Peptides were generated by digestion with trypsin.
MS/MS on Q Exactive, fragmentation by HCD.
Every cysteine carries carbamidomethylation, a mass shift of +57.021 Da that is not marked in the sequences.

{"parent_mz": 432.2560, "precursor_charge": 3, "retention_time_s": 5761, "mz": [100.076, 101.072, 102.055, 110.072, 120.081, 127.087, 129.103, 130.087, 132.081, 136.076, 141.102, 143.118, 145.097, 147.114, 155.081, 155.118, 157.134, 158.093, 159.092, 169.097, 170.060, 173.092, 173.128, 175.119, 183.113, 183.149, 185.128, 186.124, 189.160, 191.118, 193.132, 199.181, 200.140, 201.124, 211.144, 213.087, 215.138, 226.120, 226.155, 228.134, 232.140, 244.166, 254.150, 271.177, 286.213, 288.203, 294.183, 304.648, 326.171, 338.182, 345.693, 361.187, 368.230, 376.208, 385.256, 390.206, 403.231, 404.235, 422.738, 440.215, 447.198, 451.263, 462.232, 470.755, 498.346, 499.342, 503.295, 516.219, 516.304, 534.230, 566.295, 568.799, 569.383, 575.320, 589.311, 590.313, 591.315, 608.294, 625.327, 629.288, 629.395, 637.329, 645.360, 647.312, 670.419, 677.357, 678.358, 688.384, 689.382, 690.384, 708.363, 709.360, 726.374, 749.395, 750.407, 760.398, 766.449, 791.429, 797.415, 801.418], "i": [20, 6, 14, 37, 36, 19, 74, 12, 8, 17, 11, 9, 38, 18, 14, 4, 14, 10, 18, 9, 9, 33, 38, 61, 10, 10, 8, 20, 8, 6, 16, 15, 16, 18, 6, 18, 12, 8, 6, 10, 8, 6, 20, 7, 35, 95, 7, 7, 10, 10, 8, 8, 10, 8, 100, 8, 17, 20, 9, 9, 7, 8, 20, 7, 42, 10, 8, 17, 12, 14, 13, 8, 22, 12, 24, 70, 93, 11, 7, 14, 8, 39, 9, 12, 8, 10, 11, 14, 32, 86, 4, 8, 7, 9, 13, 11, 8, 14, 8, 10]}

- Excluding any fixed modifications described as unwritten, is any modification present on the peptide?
  No modification to report.

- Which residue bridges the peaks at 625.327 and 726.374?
  The observed gap, 101.047, agrees with the residue mass of threonine (T), 101.048.

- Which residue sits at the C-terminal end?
  Arginine (R).

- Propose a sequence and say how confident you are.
  GKPDLNTALPIR [very high, 99%]

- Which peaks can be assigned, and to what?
  * 158.09 = y1-NH3
* 169.10 = b2-NH3
* 175.12 = y1
* 186.12 = b2
* 193.13 = y3 2+
* 271.18 = y2-NH3
* 288.20 = y2
* 326.17 = internal-PDL
* 368.23 = y3-NH3
* 385.26 = y3
* 390.21 = b8-H2O 2+
* 440.22 = internal-PDLN
* 498.35 = y4
* 569.38 = y5
* 625.33 = b6
* 670.42 = y6
* 708.36 = b7-H2O
* 709.36 = b7-NH3
* 726.37 = b7
* 766.45 = y7-H2O
* 797.42 = b8